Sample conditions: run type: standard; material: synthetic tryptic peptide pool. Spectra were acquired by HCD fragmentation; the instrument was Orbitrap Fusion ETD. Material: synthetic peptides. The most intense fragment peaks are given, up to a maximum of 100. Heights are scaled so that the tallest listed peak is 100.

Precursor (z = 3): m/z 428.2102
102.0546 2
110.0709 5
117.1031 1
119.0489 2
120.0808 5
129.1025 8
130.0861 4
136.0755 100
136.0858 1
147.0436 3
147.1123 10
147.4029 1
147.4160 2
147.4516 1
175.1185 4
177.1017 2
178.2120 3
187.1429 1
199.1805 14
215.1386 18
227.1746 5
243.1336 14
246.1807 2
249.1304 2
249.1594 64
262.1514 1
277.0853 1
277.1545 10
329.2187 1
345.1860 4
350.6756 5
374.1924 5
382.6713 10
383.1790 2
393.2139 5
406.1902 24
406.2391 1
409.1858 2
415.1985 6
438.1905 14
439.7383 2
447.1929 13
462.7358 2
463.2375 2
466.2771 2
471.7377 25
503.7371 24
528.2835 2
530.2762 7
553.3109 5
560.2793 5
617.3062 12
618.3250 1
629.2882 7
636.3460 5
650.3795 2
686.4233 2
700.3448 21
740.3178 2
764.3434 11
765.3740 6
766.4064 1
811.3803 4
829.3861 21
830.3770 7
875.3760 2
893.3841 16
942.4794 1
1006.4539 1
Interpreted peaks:
ion	m/z
y1	147.1123
y2	246.1807
y3	393.2139
y4	530.2762
y5	617.3062
y6	764.3434
y6++	382.6713
y7	893.3841
y7++	447.1929
y8++	503.7371
y9++	560.2793
b2	277.1545
y1-H2O	129.1025
y1-NH3	130.0861
y3-CH4SO	329.2187
y4-CH4SO	466.2771
y5-CH4SO	553.3109
y6-CH4SO	700.3448
y6-CH4SO++	350.6756
y7-CH4SO	829.3861
y7-H2O	875.3760
y7-CH4SO++	415.1985
y7-H2O++	438.1905
y8-CH4SO	942.4794
y8-CH4SO++	471.7377
y9-CH4SO++	528.2835
a2	249.1594
int(II-CO)	199.1805
int(IE-CO)	215.1386
int(II)	227.1746
int(IE)	243.1336
int(EM[+15.9949])	277.0853
E immonium	102.0546
H immonium	110.0709
Y immonium	136.0755
y6++ isotope	383.1790
y7-CH4SO isotope	830.3770
Best match: YIIEM[+15.9949]SHM[+15.9949]VK, probability 99%
PTMs: oxidation on M5 and oxidation on M8 | Backbone bonds with an ion: 9 of 9 | Observed mass: 1281.609 Da